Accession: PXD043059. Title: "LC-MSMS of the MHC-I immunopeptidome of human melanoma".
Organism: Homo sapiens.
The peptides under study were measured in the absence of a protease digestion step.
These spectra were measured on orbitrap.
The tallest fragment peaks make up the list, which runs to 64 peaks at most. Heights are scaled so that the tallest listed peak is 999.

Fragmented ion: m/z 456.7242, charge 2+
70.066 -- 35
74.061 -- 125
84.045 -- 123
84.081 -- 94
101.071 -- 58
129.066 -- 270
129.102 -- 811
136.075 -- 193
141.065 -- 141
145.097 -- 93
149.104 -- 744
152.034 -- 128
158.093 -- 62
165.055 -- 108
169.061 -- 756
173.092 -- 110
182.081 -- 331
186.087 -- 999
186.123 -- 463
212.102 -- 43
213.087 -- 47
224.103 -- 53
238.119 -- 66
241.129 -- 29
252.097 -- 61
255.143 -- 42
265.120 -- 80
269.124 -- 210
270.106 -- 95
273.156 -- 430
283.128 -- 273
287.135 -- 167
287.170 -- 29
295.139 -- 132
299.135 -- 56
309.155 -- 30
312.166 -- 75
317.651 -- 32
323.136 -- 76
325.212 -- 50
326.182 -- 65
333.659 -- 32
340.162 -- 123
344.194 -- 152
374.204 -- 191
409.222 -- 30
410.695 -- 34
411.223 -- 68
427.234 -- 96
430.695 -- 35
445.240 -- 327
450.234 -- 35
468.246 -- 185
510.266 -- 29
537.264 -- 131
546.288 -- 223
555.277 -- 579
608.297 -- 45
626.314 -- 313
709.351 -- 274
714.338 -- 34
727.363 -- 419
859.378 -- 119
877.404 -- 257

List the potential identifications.
GQTASGKTY - 99%

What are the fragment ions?
ion	m/z
y1	182.08
y2	283.13
y3	411.22
y4	468.25
y5	555.28
y6	626.31
y7	727.36
b2	186.09
b3	287.14
y2-18	265.12
y4-18	450.23
y5-18	537.26
y6-18	608.30
y7-18	709.35
b2-17	169.06
b3-18	269.12
b3-17	270.11
b4-18	340.16
b8-17	714.34
a2	158.09
int. TA-28	145.10
int. TA	173.09
int. GK	186.12
int. SGK-18	255.14
int. SGK	273.16
int. GKT	287.17
int. ASGK	344.19
int. SGKT	374.20
imm T	74.06
imm Q-17	84.05
imm K-17	84.08
imm Q	101.07
imm Y	136.08